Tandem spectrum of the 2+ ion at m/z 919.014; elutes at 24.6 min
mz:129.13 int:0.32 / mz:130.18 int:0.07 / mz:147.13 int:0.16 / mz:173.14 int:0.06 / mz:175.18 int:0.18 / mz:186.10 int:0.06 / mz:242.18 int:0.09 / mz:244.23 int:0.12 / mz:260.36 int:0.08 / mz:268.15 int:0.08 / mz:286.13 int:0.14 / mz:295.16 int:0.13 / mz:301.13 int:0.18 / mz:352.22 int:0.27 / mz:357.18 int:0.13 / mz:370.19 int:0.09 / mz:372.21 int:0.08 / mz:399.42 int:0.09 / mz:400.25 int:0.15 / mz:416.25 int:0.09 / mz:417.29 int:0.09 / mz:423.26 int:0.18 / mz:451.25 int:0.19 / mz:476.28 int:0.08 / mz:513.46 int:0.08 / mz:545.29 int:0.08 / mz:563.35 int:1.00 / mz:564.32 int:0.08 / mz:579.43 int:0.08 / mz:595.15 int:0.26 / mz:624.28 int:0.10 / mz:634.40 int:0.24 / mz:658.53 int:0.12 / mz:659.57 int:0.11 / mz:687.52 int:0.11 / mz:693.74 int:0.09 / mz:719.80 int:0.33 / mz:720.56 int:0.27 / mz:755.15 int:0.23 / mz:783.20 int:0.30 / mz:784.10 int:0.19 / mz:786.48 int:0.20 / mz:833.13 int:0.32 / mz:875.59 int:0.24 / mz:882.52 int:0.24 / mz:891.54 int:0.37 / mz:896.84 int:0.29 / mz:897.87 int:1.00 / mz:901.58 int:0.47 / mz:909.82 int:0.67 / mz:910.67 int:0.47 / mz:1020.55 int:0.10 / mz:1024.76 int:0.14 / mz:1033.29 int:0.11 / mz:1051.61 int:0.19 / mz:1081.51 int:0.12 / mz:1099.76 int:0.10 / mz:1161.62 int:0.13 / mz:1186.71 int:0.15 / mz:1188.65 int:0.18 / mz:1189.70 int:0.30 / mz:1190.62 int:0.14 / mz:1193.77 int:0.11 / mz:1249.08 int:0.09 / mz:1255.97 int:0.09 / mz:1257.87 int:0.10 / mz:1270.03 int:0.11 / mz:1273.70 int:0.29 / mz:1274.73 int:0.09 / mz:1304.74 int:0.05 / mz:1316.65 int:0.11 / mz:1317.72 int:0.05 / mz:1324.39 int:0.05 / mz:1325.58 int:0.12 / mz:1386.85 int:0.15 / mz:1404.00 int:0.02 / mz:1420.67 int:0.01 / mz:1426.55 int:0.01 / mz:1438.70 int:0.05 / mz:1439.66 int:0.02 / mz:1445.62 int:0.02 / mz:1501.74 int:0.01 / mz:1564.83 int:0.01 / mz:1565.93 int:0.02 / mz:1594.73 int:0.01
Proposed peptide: FFGVISSGKKPVNETVK
Chance of being right: 0.99
Modifications: none; Chemical formula: C85H137N21O24; Calculated monoisotopic mass: 1836.0145 Da; Matched intensity: 23%; Protein match: Replication factor C subunit 1 (Rfc1, P35601)
Assignments:
m/z 147.13: y1
m/z 476.28: y4
m/z 786.48: y7
m/z 1099.76: y10
m/z 1186.71: y11
m/z 1273.70: y12
m/z 1386.85: y13
m/z 295.16: b2
m/z 352.22: b3
m/z 451.25: b4
m/z 564.32: b5
m/z 1051.61: b10
m/z 129.13: y1-18
m/z 423.26: a4
m/z 909.82: precursor-18(2+)
m/z 1274.73: y12 13C

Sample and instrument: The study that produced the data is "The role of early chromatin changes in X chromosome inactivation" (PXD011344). The biological material was derived from Mus musculus. Experimental condition: strain: TX1072 female embryonic stem cell line or derived clone; material: embryonic stem cell nuclear extract; extract: anti-FLAG immunoprecipitation, on-bead digest. Peptides were produced with trypsin as the protease. The measurements used Orbitrap Fusion as the mass spectrometer and HCD for fragmentation. Fragment masses are of low resolution, good to about 0.5 m/z.